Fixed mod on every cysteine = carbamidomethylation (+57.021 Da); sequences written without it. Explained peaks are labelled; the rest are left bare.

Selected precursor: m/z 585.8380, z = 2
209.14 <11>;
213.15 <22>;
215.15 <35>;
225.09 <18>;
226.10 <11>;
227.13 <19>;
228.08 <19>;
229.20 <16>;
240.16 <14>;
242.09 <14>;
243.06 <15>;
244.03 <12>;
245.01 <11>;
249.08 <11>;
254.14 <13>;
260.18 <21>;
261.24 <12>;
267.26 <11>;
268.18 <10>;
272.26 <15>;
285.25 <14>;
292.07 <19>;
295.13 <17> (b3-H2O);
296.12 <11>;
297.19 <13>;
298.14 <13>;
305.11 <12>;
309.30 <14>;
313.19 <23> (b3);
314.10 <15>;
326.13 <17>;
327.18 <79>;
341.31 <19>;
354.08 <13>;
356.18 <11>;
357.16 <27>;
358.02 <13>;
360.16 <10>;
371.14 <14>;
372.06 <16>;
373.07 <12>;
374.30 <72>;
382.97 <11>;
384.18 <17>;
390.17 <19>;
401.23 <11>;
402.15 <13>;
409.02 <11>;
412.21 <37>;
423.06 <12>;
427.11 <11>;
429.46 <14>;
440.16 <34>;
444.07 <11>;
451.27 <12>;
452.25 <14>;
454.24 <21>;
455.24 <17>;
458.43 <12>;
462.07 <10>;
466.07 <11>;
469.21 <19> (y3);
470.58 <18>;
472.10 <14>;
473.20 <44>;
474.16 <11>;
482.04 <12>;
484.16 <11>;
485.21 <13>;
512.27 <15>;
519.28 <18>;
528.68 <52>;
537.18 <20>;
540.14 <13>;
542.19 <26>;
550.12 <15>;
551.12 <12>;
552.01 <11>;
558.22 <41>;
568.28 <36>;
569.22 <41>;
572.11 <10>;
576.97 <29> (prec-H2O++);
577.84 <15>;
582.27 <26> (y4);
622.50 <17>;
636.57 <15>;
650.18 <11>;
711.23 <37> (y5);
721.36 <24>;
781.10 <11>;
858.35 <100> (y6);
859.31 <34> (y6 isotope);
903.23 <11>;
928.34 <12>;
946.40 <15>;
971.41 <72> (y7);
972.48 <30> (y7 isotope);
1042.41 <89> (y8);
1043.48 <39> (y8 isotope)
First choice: KAIFELFFR [secure]
Modified residues: none; Elemental formula: C59H87N13O12; Calculated mass: 1169.6597 Da; Bonds covered: 6 of 8; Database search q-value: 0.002; From protein: Nicotinate phosphoribosyltransferase (pncB, O32090); Residues: 35-43; Taxon: Bacillus subtilis

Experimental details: The sample material stems from Bacillus subtilis subsp. subtilis NCIB 3610 = ATCC 6051 = DSM 10. Sample details: strain: NCIB 3610; material: pellicle biofilm cells; time: 32 h. Digestion protease: trypsin. Precursors were fragmented using HCD. The fragment scans are low resolution (about ±0.5 m/z).